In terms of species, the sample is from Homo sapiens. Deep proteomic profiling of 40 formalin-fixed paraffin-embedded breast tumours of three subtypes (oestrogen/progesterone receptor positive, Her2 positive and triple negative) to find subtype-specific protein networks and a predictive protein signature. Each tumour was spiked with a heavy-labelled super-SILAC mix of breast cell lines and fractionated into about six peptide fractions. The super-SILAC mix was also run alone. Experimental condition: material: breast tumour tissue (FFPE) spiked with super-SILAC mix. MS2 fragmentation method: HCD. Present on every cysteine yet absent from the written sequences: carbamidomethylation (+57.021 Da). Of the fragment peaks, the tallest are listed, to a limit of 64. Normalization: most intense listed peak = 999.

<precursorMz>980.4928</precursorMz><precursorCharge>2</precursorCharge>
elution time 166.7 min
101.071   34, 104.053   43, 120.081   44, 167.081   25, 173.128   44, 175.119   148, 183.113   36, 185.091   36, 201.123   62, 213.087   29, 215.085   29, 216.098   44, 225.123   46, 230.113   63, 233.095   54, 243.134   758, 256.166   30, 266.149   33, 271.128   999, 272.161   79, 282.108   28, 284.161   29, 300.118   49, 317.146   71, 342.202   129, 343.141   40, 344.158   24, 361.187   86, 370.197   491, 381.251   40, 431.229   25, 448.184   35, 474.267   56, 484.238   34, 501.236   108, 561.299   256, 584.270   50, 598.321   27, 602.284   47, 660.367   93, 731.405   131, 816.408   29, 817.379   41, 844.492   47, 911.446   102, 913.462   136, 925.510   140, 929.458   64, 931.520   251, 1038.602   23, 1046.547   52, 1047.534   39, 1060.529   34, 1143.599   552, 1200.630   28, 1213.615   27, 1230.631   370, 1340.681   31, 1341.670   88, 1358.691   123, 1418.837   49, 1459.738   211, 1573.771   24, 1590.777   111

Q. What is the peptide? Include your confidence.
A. [+42.0106]-DIVMTQSPDSLAVSLGER
Posterior probability: 99%

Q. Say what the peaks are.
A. 101.071 -> imm Q; 104.053 -> imm M; 167.081 -> internal SP-H2O; 173.128 -> internal SL-CO; 175.119 -> y1; 183.113 -> internal SL-H2O; 185.091 -> internal SP; 201.123 -> internal SL; 213.087 -> internal PD; 215.085 -> internal MT-H2O; 216.098 -> internal QS; 230.113 -> internal TQ; 233.095 -> internal MT; 243.134 -> a2; 271.128 -> b2; 272.161 -> internal SLA; 282.108 -> internal SPD-H2O; 300.118 -> internal SPD; 317.146 -> internal TQS; 342.202 -> a3; 344.158 -> y3-NH3; 361.187 -> y3; 370.197 -> b3; 448.184 -> internal MTQS; 474.267 -> y4; 484.238 -> internal PDSLA; 501.236 -> b4; 561.299 -> y5; 584.270 -> b5-H2O; 602.284 -> b5; 660.367 -> y6; 731.405 -> y7; 817.379 -> b7; 844.492 -> y8; 931.520 -> y9; 1046.547 -> y10; 1143.599 -> y11; 1213.615 -> y12-NH3; 1230.631 -> y12; 1340.681 -> y13-H2O; 1341.670 -> y13-NH3; 1358.691 -> y13; 1459.738 -> y14; 1590.777 -> y15

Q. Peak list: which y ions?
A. y1, y3, y4, y5, y6, y7, y8, y9, y10, y11, y12, y13, y14 and y15.

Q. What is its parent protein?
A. Immunoglobulin kappa variable 4-1 (IGKV4-1, P06312), residues 21 to 38.

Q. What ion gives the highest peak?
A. The peak at m/z 271.128 belongs to b2, i.e. the first 2 residues (DI), charge 1+.

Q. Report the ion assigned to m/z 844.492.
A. mz=844.492; ion=y8; description=the last 8 residues (LAVSLGER), charge 1+